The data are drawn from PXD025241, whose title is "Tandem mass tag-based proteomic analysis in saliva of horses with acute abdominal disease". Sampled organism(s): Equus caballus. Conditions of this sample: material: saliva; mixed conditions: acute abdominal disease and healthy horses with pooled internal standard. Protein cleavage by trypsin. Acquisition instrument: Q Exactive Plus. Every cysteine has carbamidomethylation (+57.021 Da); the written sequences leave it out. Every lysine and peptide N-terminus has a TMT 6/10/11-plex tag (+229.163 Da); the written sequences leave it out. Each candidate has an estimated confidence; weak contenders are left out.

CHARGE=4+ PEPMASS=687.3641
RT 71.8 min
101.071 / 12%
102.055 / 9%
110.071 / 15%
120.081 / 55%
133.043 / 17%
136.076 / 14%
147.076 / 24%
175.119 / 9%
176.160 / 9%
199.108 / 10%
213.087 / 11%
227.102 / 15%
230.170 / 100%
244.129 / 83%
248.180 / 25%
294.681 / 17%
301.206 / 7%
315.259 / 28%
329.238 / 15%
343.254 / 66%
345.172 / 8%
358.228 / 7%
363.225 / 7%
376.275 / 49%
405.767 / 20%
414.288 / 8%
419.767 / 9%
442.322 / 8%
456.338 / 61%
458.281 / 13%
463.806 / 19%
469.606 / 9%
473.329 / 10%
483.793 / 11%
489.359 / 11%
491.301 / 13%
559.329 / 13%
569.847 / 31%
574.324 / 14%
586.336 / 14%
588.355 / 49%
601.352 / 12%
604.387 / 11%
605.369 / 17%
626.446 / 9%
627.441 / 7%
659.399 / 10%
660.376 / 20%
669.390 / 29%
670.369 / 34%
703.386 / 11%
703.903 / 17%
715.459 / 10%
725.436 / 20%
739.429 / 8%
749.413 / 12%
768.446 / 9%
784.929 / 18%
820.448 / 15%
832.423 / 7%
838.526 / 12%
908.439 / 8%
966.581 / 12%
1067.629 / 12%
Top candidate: LKPEPDAQCAAFQEDPDK (0.99)
Formula: C112[13C]12H195N26[15N]3O38S; Theoretical neutral mass: 2745.4252 Da; Error: +0.8 ppm; Intensity explained: 46%; Bonds covered: 13 of 17; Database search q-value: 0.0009; Observed mass: 2745.427 Da
Ions assigned: 376.28: y1, 491.30: y2, 588.36: y3, 294.68: y3++, 703.39: y4, 832.42: y5, 343.25: b1, 463.81: b4++, 569.85: b6++, 605.37: b7++, 669.39: b8++, 749.41: b9++, 784.93: b10++, 820.45: b11++, 315.26: a1, 101.07: imm(Q), 102.06: imm(E), 120.08: imm(F), 133.04: imm(C(cam)), 230.17: intact tag